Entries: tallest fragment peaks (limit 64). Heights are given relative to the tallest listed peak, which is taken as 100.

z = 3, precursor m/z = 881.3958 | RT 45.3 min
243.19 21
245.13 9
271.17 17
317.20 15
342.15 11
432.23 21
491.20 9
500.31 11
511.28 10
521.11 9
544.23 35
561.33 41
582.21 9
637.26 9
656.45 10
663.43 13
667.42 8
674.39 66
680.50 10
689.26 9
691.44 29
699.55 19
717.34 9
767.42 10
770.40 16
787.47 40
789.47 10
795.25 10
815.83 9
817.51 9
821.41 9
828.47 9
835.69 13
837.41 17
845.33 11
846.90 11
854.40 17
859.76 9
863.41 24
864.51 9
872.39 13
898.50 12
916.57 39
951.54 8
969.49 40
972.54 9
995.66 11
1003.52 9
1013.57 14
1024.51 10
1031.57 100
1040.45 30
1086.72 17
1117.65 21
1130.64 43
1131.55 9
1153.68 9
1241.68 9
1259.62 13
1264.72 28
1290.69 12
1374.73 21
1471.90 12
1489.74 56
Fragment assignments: 317.20 = y3, 432.23 = y4, 561.33 = y5, 674.39 = y6, 787.47 = y7, 916.57 = y8, 1031.57 = y9, 1130.64 = y10, 1259.62 = y11, 1374.73 = y12, 1489.74 = y13, 271.17 = b2, 342.15 = b3, 544.23 = b5, 691.44 = b6, 854.40 = b7, 969.49 = b8, 1040.45 = b9, 1153.68 = b10, 898.50 = y8-H2O, 1013.57 = y9-H2O, 1241.68 = y11-H2O, 828.47 = y15-H2O²⁺, 243.19 = a2, 837.41 = y15²⁺ or b7-NH3, 1131.55 = y10 isotope
Best candidate: [+57.0215]-NVASDFYDALDDEVDELLEDAAR, probability 0.70

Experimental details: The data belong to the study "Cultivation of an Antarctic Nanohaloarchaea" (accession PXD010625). The sample: run type: fraction series; organism: Candidatus Nanohaloarchaeum antarcticus with Halorubrum lacusprofundi (enrichment co-culture); material: cells (whole cell protein extract); extract: SDS-PAGE gel slice, in-gel trypsin digest; fraction: gel slice 95-175 kDa. The digesting enzyme was trypsin. MS instrument: Orbitrap Fusion Lumos. Fragment m/z values are accurate only to about 0.5.